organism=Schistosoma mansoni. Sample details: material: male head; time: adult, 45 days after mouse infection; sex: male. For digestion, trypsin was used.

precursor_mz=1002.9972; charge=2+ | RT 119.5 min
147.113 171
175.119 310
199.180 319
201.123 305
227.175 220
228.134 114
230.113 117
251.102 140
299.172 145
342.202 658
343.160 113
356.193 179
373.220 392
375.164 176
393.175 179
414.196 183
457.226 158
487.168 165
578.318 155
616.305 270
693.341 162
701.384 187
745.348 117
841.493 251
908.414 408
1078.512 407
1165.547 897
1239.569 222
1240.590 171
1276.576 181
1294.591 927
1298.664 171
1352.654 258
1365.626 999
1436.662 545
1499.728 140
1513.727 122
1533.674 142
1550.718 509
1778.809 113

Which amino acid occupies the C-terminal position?
Arginine, i.e. R.

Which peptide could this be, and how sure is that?
LIDINAAESGIYENEPTR
Confidence in the match: 99%

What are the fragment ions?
[(175.119, "y1"), (199.180, "a2"), (227.175, "b2"), (228.134, "int. IN"), (299.172, "int. INA"), (342.202, "b3"), (343.160, "int. DIN"), (356.193, "y3-NH3"), (373.220, "y3"), (414.196, "int. DINA"), (616.305, "y5"), (745.348, "y6"), (908.414, "y7"), (1078.512, "y9"), (1165.547, "y10"), (1276.576, "y11-H2O"), (1294.591, "y11"), (1365.626, "y12"), (1436.662, "y13"), (1533.674, "y14-NH3"), (1550.718, "y14"), (1778.809, "y16")]

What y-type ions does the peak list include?
y1, y3, y5, y6, y7, y9, y10, y11, y12, y13, y14 and y16.